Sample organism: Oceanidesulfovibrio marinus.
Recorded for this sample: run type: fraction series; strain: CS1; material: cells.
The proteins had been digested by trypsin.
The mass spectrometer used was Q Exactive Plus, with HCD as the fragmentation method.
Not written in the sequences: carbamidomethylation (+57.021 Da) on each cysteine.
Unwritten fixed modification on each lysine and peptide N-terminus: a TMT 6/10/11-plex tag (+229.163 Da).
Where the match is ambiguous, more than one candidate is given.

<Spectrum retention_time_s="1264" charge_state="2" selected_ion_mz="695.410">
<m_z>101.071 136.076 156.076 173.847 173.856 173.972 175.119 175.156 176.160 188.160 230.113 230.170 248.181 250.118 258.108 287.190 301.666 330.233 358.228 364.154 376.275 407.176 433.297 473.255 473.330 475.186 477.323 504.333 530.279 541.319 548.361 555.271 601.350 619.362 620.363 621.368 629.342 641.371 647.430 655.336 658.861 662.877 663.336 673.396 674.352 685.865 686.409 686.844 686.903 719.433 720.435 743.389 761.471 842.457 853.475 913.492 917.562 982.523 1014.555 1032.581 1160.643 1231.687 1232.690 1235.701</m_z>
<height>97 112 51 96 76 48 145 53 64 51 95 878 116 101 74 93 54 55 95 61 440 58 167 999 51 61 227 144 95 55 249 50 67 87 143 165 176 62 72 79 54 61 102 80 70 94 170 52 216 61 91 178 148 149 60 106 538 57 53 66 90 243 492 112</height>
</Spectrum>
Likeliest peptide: GADGVNVATK
Confidence in the match: 99%
Other contenders: -
Elemental formula: C54[13C]8H106N14[15N]2O19
Bond coverage: 9 of 9
Protein's organism: Oceanidesulfovibrio marinus
Precursor neutral mass: 1388.805 Da
Order not fixed by the main ion series: none
Annotation: 376.275 y1 +K, 477.323 y2 +T, 548.361 y3 +A, 647.430 y4 +V, 761.471 y5 +N, 917.562 y7 +GV, 1032.581 y8 +D, 287.190 b1 +G, 358.228 b2 +A, 473.255 b3 +D, 530.279 b4 +G, 629.342 b5 +V, 743.389 b6 +N, 842.457 b7 +V, 913.492 b8 +A, 330.233 a2, 601.350 a5, 686.409 p-H2O²⁺, 230.170 whole tag